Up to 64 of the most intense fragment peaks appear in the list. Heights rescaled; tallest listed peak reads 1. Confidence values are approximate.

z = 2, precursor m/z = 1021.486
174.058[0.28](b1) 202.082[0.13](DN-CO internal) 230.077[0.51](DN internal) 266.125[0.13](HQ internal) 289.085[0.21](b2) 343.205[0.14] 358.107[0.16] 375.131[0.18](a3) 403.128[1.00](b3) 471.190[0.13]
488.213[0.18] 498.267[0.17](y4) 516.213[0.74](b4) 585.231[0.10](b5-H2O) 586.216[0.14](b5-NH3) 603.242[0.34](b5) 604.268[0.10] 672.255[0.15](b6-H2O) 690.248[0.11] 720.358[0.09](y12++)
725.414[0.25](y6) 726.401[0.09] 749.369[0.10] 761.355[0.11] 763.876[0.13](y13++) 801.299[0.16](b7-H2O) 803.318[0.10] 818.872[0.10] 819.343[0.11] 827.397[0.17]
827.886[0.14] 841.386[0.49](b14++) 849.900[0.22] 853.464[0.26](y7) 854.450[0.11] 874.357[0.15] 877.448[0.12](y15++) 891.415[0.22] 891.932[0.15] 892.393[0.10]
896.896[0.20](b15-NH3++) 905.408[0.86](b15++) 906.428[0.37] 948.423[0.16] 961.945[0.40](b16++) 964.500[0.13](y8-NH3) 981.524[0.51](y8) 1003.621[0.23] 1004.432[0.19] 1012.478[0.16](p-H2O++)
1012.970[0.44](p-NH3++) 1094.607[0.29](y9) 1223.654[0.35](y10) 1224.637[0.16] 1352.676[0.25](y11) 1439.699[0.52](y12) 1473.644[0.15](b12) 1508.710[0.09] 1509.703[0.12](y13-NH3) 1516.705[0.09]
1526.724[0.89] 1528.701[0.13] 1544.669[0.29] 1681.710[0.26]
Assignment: (ac)-MDNLSSEEIQQRAHQIT [99%]
Monoisotopic mass: 2040.9535 Da
Cleavages seen: 16 of 16
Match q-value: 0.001
Source protein: Synaptosomal-associated protein 23 (SNAP23, O00161)
Organism: Homo sapiens

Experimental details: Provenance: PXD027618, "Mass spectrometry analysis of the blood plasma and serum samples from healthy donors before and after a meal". Sampled organism(s): Homo sapiens. The sample: material: blood serum; clinical group: healthy; extract: endogenous peptides (below 10 kDa ultrafiltrate, C18 desalted). Undigested sample; no protease applied. Acquisition was done on Q Exactive HF.